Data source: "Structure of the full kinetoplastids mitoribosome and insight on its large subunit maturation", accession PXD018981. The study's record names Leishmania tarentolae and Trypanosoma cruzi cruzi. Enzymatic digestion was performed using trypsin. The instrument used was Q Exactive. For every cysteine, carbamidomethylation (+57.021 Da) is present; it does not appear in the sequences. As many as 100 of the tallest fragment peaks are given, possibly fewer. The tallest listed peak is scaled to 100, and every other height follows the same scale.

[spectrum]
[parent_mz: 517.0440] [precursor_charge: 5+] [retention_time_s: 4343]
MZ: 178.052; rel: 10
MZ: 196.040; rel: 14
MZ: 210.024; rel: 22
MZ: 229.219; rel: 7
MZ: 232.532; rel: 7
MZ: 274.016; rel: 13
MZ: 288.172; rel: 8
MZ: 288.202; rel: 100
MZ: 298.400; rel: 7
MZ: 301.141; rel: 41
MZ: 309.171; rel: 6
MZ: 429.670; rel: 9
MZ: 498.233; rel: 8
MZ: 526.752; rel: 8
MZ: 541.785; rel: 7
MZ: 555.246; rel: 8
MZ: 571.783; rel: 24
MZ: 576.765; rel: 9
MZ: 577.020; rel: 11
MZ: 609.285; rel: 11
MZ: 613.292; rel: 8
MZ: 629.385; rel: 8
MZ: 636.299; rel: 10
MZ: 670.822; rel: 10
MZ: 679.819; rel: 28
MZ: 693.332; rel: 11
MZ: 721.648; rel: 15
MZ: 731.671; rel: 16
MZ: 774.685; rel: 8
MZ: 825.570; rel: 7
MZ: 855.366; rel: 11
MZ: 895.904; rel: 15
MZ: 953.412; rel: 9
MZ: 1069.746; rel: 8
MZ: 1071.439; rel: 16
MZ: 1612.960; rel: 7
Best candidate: MKEN[Deamidated]ATRYPMSEHRPGEYDIR
Confidence in the match: 0.75
Other contenders: none in contention
Annotated peaks:
* 288.202 = y2
* 571.783 = y9²⁺
* 636.299 = y10²⁺
* 679.819 = y11²⁺
* 693.332 = y17³⁺
* 731.671 = y18³⁺
* 774.685 = y19³⁺
* 498.233 = b8²⁺
* 670.822 = y11-H2O²⁺